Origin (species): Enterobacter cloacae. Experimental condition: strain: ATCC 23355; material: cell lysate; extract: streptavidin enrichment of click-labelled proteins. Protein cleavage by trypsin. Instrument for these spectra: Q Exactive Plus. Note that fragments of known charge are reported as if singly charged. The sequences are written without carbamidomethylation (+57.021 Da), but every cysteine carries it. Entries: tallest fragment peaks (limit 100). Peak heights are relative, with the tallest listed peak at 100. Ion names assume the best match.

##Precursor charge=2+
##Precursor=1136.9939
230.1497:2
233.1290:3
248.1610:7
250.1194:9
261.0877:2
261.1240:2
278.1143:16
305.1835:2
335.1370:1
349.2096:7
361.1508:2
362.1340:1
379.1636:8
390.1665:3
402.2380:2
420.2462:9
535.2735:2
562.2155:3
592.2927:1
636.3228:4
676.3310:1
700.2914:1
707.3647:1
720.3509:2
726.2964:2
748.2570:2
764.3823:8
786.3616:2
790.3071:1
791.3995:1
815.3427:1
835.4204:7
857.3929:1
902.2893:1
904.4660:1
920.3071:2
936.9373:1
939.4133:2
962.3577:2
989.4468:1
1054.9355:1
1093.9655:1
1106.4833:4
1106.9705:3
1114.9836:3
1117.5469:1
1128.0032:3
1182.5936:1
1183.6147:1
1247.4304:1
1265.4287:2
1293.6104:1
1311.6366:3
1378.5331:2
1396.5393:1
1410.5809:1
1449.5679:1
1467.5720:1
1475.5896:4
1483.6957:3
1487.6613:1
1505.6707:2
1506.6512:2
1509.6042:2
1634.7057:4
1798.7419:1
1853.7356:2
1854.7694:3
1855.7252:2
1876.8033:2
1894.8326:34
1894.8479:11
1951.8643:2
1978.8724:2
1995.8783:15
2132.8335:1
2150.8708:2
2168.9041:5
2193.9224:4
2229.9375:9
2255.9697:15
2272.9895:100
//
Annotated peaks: 248.1610: y2, 349.2096: y3, 420.2462: y4, 535.2735: y5, 636.3228: y6, 707.3647: y7, 764.3823: y8, 835.4204: y9, 1182.5936: y12, 1311.6366: y13, 1483.6957: y15, 1634.7057: y16, 1894.8326: y18, 1995.8783: y19, 278.1143: b2, 379.1636: b3, 790.3071: b6, 962.3577: b8, 1509.6042: b13, 1853.7356: b17, 230.1497: y2-H2O, 402.2380: y4-H2O, 1293.6104: y13-H2O, 1876.8033: y18-H2O, 939.4133: y18-NH3^2+, 1978.8724: y19-NH3, 989.4468: y19-H2O^2+, 261.0877: b2-NH3, 361.1508: b3-H2O, 362.1340: b3-NH3, 250.1194: a2, 1128.0032: parent-H2O^2+, 2272.9895: parent, 233.1290: int. PY-CO, 261.1240: int. PY
Best match: NYTPYEGDESFLAGATDATTK with a sodium ion in place of a proton (+21.982 Da); the site is not settled (confidence 0.90)
Precursor neutral mass: 2271.973 Da